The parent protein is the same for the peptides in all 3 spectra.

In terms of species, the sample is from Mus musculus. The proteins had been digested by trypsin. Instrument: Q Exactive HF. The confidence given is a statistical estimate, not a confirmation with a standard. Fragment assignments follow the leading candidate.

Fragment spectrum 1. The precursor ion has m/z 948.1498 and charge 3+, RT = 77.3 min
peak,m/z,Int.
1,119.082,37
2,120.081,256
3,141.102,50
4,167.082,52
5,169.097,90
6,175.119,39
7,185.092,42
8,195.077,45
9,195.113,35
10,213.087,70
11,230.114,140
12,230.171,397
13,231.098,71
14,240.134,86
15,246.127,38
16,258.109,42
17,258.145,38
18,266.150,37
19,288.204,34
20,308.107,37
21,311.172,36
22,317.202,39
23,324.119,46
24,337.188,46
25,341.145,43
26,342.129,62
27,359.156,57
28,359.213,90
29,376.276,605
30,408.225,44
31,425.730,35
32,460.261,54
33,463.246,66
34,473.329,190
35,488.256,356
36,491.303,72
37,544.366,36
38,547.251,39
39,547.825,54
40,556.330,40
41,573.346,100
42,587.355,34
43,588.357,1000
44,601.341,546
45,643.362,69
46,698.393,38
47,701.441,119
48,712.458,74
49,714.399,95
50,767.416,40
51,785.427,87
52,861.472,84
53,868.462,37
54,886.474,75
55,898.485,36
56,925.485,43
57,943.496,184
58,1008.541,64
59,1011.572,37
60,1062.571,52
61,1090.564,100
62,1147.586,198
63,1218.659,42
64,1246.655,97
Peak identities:
y1	376.276
y2	491.303
y3	588.357
y4	701.441
y5	861.472
y6	1008.541
b1	359.213
b2	488.256
b3	601.341
b4	698.393
b5	785.427
b6	886.474
b7	943.496
b8	1090.564
b9	1147.586
b10	1246.655
b5-H2O	767.416
b6-H2O	868.462
b7-H2O	925.485
a2	460.261
a3	573.346
a8	1062.571
a10	1218.659
int. PS-H2O	167.082
int. PS	185.092
int. PD	213.087
int. TQ	230.114
int. ET	231.098
int. GVT-H2O	240.134
int. QE	258.109
int. GVT	258.145
int. FC(+57.02)	308.107
int. TQE-H2O	341.145
int. TQE	359.156
int. PSTGFG	547.251
imm. F	120.081
whole tag	230.171
Peptide matches:
#1 (+229.16)-EELPSTGFGVTQETEFC(+57.02)IPDK(+229.16) | confident

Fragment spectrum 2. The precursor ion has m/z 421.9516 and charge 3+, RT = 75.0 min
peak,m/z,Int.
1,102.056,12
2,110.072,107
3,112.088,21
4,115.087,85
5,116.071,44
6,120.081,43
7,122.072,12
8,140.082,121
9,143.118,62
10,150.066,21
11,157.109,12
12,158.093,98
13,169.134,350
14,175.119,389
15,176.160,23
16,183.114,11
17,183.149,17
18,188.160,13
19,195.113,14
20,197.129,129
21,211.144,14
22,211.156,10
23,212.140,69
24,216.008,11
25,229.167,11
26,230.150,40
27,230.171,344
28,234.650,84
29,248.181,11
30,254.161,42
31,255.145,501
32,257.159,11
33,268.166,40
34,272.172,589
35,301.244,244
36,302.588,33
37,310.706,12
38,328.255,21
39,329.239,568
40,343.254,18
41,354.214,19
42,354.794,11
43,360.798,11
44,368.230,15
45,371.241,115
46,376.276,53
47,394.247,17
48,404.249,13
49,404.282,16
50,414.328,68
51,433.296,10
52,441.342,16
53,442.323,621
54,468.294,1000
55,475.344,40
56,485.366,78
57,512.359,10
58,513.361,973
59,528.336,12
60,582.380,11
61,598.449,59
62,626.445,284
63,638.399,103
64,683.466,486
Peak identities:
y1	175.119
y2	272.172
y3	371.241
y4	468.294
y4++	234.650
y6	638.399
b1	329.239
b2	442.323
b3	513.361
b4	626.445
b5	683.466
y1-H2O	157.109
y1-NH3	158.093
y2-H2O	254.161
y2-NH3	255.145
y3-NH3	354.214
a1	301.244
a2	414.328
a3	485.366
a4	598.449
int. PV-CO	169.134
int. LP-CO	183.149
int. PV	197.129
int. LP	211.144
int. GLP	268.166
imm. R-NH3	112.088
whole tag	230.171
Peptide matches:
#1 (+229.16)-VIALGLPVPR | confident

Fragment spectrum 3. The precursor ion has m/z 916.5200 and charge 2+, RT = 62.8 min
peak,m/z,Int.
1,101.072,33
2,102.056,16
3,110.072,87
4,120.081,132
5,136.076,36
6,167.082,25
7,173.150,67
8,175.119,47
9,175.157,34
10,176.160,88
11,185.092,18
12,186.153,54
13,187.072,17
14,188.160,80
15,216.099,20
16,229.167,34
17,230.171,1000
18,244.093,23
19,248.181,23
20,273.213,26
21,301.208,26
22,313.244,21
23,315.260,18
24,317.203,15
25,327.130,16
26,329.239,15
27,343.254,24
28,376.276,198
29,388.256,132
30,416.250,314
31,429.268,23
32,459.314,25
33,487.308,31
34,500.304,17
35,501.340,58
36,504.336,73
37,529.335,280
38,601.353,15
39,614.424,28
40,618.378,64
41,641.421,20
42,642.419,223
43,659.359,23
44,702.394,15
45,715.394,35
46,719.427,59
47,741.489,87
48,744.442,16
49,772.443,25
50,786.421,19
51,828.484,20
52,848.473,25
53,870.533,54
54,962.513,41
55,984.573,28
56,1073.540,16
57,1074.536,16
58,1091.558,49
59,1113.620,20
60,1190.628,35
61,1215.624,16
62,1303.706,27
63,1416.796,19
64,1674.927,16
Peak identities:
y1	376.276
y2	504.336
y3	618.378
y4	719.427
y5	848.473
y6	962.513
y7	1091.558
y8	1190.628
y9	1303.706
y10	1416.796
b1	416.250
b2	529.335
b3	642.419
b4	741.489
b5	870.533
b6	984.573
b7	1113.620
y2-NH3	487.308
y3-NH3	601.353
y4-NH3	702.394
y7-H2O	1073.540
y7-NH3	1074.536
a1	388.256
a2	501.340
a3	614.424
int. TN	216.099
int. EN	244.093
imm. Q	101.072
imm. E	102.056
whole tag	230.171
Peptide matches:
#1 (+229.16)-WLLVENETNQK(+229.16) | confident

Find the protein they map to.
von Willebrand factor A domain-containing protein 8 (Vwa8, Q8CC88).